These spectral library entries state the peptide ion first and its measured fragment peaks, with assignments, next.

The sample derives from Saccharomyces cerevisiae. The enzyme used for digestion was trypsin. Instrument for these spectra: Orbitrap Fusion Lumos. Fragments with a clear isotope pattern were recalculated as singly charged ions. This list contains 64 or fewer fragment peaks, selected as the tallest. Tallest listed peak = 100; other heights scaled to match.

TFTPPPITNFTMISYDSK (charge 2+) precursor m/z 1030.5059
181.097,2 internal TP-H2O
183.149,4 internal PI-CO
185.128,2
195.113,3 internal PP
199.108,3 internal TP
211.145,3 internal PI
216.134,2 y2-H2O
221.128,14 a2
234.145,13 y2
249.123,10 b2
278.150,3
285.124,2
300.156,2
308.196,2 internal PPI
312.193,2 internal PIT
328.164,2
332.161,2 b3-H2O
349.170,8 y3
377.254,2
391.236,2
405.250,4 internal PPPI
423.265,2
491.250,2
506.297,2 internal PPPIT
508.313,2
512.236,4 y4
599.267,13 y5
638.943,1
670.359,2 internal PPITNF
674.645,2
712.350,5 y6
749.865,3 y13-H2O++
758.873,10 y13++
771.401,2
789.384,2
805.389,2
843.391,5 y7
846.921,3 y15-H2O++
884.431,2
902.445,3
906.444,2 y16++
918.481,2
944.440,6 y8
999.498,5
1014.526,8
1091.508,5 y9
1102.566,3
1112.581,5
1199.610,2 b11-H2O
1205.552,7 y10
1273.643,2
1306.599,16 y11
1380.653,7
1419.688,3 y12
1448.696,2
1477.705,8
1498.734,3 y13-H2O
1516.738,30 y13
1545.755,4
1595.775,12 y14-H2O
1613.790,100 y14
1635.090,2
1710.842,82 y15
1936.254,1
Confidence: confident, 99%